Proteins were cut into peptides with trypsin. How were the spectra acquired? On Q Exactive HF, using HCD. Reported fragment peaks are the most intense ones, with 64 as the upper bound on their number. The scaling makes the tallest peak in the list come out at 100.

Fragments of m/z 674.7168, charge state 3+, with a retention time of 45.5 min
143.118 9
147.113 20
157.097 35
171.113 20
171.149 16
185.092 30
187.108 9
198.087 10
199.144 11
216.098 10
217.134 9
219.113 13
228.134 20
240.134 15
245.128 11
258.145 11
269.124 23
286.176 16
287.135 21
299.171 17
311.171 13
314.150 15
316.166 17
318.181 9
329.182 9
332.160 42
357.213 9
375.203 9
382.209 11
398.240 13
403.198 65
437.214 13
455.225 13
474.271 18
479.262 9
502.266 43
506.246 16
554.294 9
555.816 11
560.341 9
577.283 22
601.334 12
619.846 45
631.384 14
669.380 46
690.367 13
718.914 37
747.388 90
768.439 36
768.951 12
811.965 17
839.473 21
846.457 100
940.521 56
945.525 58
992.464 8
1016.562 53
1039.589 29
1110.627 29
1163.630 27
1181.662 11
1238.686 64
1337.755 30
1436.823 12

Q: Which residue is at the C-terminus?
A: That is lysine (K).

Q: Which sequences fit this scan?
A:
1. IGGTASVVVGAAVTAHAAASAIK (confidence 99%)

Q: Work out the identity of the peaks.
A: 143.12 -> a_2; 147.11 -> y_1; 157.10 -> internal VG; 171.11 -> b_2; 171.15 -> internal VV-CO; 187.11 -> internal SV; 198.09 -> internal GGT-H2O; 199.14 -> internal VV; 216.10 -> internal GGT; 228.13 -> b_3; 240.13 -> internal ASV-H2O; 258.15 -> internal ASV; 286.18 -> internal SVV; 287.14 -> internal GGTA; 299.17 -> internal VGAA; 311.17 -> b_4-H2O; 329.18 -> b_4; 357.21 -> internal ASVV; 382.21 -> b_5-H2O; 555.82 -> y_12++; 560.34 -> y_6; 619.85 -> y_14++; 669.38 -> y_15++; 718.91 -> y_16++; 768.44 -> y_8; 811.97 -> y_18++; 839.47 -> y_9; 846.46 -> b_20++; 940.52 -> y_10; 1039.59 -> y_11; 1110.63 -> y_12; 1181.66 -> y_13; 1238.69 -> y_14; 1337.76 -> y_15; 1436.82 -> y_16